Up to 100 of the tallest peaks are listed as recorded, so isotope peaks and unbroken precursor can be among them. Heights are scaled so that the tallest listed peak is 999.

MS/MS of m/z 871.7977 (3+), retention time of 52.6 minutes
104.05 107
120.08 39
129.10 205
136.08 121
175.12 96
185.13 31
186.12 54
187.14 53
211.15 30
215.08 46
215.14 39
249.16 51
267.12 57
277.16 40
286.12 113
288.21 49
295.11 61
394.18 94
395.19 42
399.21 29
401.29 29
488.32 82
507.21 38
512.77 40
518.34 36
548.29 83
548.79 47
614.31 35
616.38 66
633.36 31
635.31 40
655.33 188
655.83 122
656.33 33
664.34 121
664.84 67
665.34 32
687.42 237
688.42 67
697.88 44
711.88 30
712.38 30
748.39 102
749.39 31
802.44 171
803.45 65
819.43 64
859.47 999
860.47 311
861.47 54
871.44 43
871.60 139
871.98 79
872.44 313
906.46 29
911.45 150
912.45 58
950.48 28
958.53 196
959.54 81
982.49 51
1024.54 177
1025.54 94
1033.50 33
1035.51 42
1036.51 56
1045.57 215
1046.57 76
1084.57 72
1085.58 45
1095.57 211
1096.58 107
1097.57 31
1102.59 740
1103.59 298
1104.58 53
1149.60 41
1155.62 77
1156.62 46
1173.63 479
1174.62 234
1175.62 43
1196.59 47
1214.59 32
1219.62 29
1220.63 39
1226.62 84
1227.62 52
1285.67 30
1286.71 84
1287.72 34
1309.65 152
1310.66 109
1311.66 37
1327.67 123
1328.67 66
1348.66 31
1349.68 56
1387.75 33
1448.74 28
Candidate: LYKIDDYIAMTIAGSVGDAQSLIR (confident, 99%)
Formula: C116H189N29O37S | Monoisotopic mass: 2612.3520 Da | Mass error: +7.4 ppm | Cleavages seen: 21 of 23 | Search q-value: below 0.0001 | Protein match: Proteasome subunit beta (psmB, Q6LZD4) | Measured neutral mass: 2612.371 Da | Order not shown by the fragments: L1-Y2, K3-I4
Interpreted peaks:
m/z 104.05: immonium M
m/z 136.08: immonium Y
m/z 175.12: y1
m/z 185.13: int. IA
m/z 187.14: int. TI-28
m/z 215.14: int. TI
m/z 249.16: a2
m/z 277.16: b2
m/z 288.21: y2
m/z 401.29: y3
m/z 488.32: y4
m/z 507.21: int. IDDY
m/z 512.77: b8^2+
m/z 518.34: b4
m/z 548.29: b9^2+
m/z 548.79: b9^2+ iso1
m/z 616.38: y5
m/z 633.36: b5
m/z 655.33: b11-18^2+
m/z 655.83: b11-18^2+ iso1
m/z 664.34: b11^2+
m/z 664.84: b11^2+ iso1
m/z 665.34: b11^2+ iso2
m/z 687.42: y6
m/z 688.42: y6 iso1
m/z 711.88: b12-18^2+
m/z 712.38: b12-18^2+ iso1
m/z 748.39: b6
m/z 749.39: b6 iso1
m/z 802.44: y7
m/z 803.45: y7 iso1
m/z 859.47: y8
m/z 860.47: y8 iso1
m/z 861.47: y8 iso2
m/z 906.46: b17^2+
m/z 911.45: b7
m/z 912.45: b7 iso1
m/z 958.53: y9
m/z 959.54: y9 iso1
m/z 982.49: y19-17^2+
m/z 1024.54: b8
m/z 1025.54: b8 iso1
m/z 1045.57: y10
m/z 1046.57: y10 iso1
m/z 1084.57: y11-18
m/z 1085.58: y11-18 iso1
m/z 1095.57: b9
m/z 1096.58: b9 iso1
m/z 1097.57: b9 iso2
m/z 1102.59: y11
m/z 1103.59: y11 iso1
m/z 1155.62: y12-18
m/z 1156.62: y12-18 iso1
m/z 1173.63: y12
m/z 1174.62: y12 iso1
m/z 1175.62: y12 iso2
m/z 1226.62: b10
m/z 1227.62: b10 iso1
m/z 1286.71: y13
m/z 1287.72: y13 iso1
m/z 1309.65: b11-18
m/z 1310.66: b11-18 iso1
m/z 1311.66: b11-18 iso2
m/z 1327.67: b11
m/z 1328.67: b11 iso1
m/z 1387.75: y14

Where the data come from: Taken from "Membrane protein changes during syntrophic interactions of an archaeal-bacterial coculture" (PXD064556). The study covers Nitratidesulfovibrio vulgaris str. Hildenborough and Methanococcus maripaludis S2. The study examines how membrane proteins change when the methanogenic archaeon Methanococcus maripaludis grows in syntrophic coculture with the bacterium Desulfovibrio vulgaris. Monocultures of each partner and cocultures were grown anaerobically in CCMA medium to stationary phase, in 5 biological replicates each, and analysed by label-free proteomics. Conditions of this sample: treatment: monoculture; material: whole cells; medium: CCMA medium, anaerobic, 37 °C; time: stationary phase. Peptides were generated by digestion with trypsin. Data were collected with HCD fragmentation on Orbitrap Exploris 480.